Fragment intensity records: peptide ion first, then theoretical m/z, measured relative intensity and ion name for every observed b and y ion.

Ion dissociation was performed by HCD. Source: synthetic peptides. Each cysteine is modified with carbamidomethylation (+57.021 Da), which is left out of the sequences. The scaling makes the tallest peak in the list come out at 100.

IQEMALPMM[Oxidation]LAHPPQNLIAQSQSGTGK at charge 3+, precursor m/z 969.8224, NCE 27
204.134	4	y2
225.121	19	y5++
242.150	78	b2
362.203	7	y4
371.193	52	b3
449.235	7	y5
502.233	8	b4
573.270	30	b5
577.294	4	y6
664.326	11	y7
686.354	18	b6
763.402	24	y15++
792.385	8	y8
831.932	8	y16++
863.422	18	y9
909.939	2	b16++
923.992	6	y18++
976.506	7	y10
997.510	5	y19++
1089.590	3	y11
1111.556	100	y21++
1168.099	19	y22++
1203.617	19	y23++
1203.633	19	y12
1269.137	10	y24++
1302.143	21	b24++
1333.659	24	y25++
1428.744	6	y14
1525.797	30	y15
1662.856	5	y16

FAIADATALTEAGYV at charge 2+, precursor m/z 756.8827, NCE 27
118.086	27	y1
219.113	41	b2
281.150	100	y2
332.197	42	b3
338.171	31	y3
409.208	33	y4
518.261	22	b5
538.251	19	y5
589.298	25	b6
639.298	33	y6
690.346	22	b7
761.383	55	b8
874.467	34	b9
975.515	21	b10
1104.557	29	b11
1232.616	62	b13

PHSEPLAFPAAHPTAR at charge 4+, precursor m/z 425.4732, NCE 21
175.119	1	y1
222.632	2	y4++
235.119	3	b2
274.152	14	y8+++
274.627	15	b5++
291.161	2	y5++
322.151	1	b3
323.175	7	y9+++
326.680	2	y6++
331.169	3	b6++
362.198	4	y7++
366.687	7	b7++
410.725	100	y8++
416.900	3	y12+++
440.222	1	b8++
444.257	10	y4
451.194	7	b4
484.259	21	y9++
519.778	21	y10++
524.267	1	b10++
548.246	13	b5
576.320	2	y11++
581.315	4	y5
624.846	1	y12++
652.353	3	y6
661.330	10	b6
723.390	2	y7
732.367	25	b7
820.442	3	y8
879.436	2	b8

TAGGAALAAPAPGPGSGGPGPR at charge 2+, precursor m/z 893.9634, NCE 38
173.092	7	b2
175.119	20	y1
272.172	4	y2
358.172	10	b5
426.246	8	y4
429.209	8	b6
468.238	4	y11++
781.395	7	y9
838.417	6	y10
935.469	29	y11
1006.506	8	y12
1103.559	100	y13
1174.596	29	y14
1245.633	25	y15
1358.718	9	y16
1429.755	4	y17

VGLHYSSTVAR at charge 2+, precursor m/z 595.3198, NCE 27
157.097	1	b2
175.119	6	y1
246.156	3	y2
270.181	1	b3
345.224	1	y3
407.240	30	b4
446.272	2	y4
460.733	100	y8++
508.264	1	b10++
517.275	21	y9++
533.304	8	y5
545.786	31	y10++
570.303	18	b5
620.336	45	y6
657.336	3	b6
744.367	1	b7
783.400	73	y7
920.458	15	y8
944.484	2	b9
1015.521	2	b10
1090.564	1	y10

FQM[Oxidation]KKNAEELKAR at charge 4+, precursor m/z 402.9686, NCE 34
175.119	45	y1
187.629	6	y3++
244.171	53	y4++
246.156	81	y2
276.134	21	b2
276.136	21	b4++
308.692	7	y5++
353.537	3	y9+++
373.214	5	y6++
374.251	100	y3
396.235	9	y10+++
397.205	3	b6++
408.732	18	y7++
423.170	2	b3
432.723	2	b7++
445.247	26	y11+++
465.754	20	y8++
487.335	47	y4
487.933	7	y12+++
497.245	4	b8++
529.801	29	y9++
551.265	2	b4
561.766	3	b9++
593.849	18	y10++
616.378	40	y5
682.356	2	b11++
745.420	16	y6
816.457	9	y7
930.500	7	y8

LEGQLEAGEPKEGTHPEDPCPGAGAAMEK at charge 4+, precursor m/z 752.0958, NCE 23
147.113	2	y1
243.134	62	b2
276.155	2	y2
300.155	5	b3
407.196	2	y3
416.205	28	y9++
428.214	7	b4
478.233	1	y4
541.298	3	b5
544.747	7	y11++
606.292	9	y6
639.966	5	b18+++
670.341	4	b6
677.329	4	y7
693.647	4	y20+++
715.308	13	y14++
720.354	4	b14++
725.660	12	b20+++
734.350	9	y8
741.378	4	b7
777.018	5	b22+++
779.348	10	y23+++
788.884	4	b15++
798.399	2	b8
822.362	12	y24+++
831.403	27	y9
860.056	17	y25+++
902.743	4	y26+++
921.750	100	y27+++
927.442	3	b9
959.445	14	b18++
964.764	17	y28+++
1039.967	3	y20++
1087.987	9	b20++
1088.486	22	y11

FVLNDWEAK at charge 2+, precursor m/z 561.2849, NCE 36
147.113	21	y1
218.150	38	y2
247.144	67	b2
347.193	22	y3
533.272	43	y4
648.299	34	y5
762.342	52	y6
875.426	100	y7
974.494	7	y8